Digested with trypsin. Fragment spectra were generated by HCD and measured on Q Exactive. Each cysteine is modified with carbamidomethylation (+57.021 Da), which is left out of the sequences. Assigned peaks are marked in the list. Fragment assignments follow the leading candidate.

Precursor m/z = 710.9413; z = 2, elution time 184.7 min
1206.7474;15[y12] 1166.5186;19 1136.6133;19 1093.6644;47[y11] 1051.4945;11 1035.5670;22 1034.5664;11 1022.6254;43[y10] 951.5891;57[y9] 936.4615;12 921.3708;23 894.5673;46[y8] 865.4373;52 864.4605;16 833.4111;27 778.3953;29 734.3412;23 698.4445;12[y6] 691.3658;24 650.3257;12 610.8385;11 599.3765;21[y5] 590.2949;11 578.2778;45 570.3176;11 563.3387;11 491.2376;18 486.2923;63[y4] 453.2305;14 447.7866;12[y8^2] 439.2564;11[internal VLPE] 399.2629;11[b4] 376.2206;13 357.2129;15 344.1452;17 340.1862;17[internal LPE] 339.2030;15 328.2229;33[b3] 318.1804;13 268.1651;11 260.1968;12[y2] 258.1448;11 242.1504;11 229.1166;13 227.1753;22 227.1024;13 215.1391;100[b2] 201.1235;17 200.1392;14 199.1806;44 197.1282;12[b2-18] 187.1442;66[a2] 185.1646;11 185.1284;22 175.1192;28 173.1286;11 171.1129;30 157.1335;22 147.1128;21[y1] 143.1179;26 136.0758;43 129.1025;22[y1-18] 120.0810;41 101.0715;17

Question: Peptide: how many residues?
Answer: It contains 14 residues.

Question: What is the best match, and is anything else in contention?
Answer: TLIAAGPVVLPELK - 0.99

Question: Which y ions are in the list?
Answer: y1, y2, y4, y5, y6, y8, y9, y10, y11 and y12.

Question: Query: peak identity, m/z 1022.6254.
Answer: Identity of m/z 1022.6254: y10 - the last 10 residues (AGPVVLPELK), charge 1+.

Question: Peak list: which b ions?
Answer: b2, b3 and b4.